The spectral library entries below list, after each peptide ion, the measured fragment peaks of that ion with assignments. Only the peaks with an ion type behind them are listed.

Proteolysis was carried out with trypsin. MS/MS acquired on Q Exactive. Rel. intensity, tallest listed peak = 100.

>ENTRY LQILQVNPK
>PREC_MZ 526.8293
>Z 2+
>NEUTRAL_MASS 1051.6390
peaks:
101.071  4 Imm-Q
129.103  100 y1-H2O+
130.087  10 y1-NH3+
147.113  15 y1+
225.123  5 b2-NH3+
242.150  21 b2+
244.167  7 y2+
341.182  6 y3-NH3+
355.235  5 b3+
358.209  5 y3+
455.266  2 int(LQVN)
457.281  3 y4+
585.339  3 y5+
698.423  8 y6+
811.509  11 y7+
$$$$
Posterior probability: 99%

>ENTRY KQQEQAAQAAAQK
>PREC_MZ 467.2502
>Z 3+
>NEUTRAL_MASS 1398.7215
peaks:
101.070  100 Imm-Q
102.056  8 Imm-E
115.087  15 int(AA-CO)
129.103  69 y1-H2O+
130.087  15 y1-NH3+
143.082  22 int(AA)
147.113  29 y1+
200.103  53 int(QA)
239.151  22 b2-H2O+
240.098  25 int(QE-H2O)
240.134  26 b2-NH3+
257.161  38 b2+
258.109  16 int(QE)
258.145  49 y2-NH3+
271.141  30 int(QAA)
275.173  19 y2+
342.179  24 int(AAQA)
346.209  40 y3+
357.184  10 b6++
368.196  10 b3-NH3+
385.220  20 b3+
417.247  43 y4+
488.285  70 y5+
497.241  5 b4-NH3+
514.264  36 b4+
599.321  49 y6-NH3+
616.344  28 y6+
625.296  9 b5-NH3+
642.322  45 b5+
687.379  19 y7+
696.337  13 b6-NH3+
713.356  35 b6+
784.398  7 b7+
$$$$
Posterior probability: 99%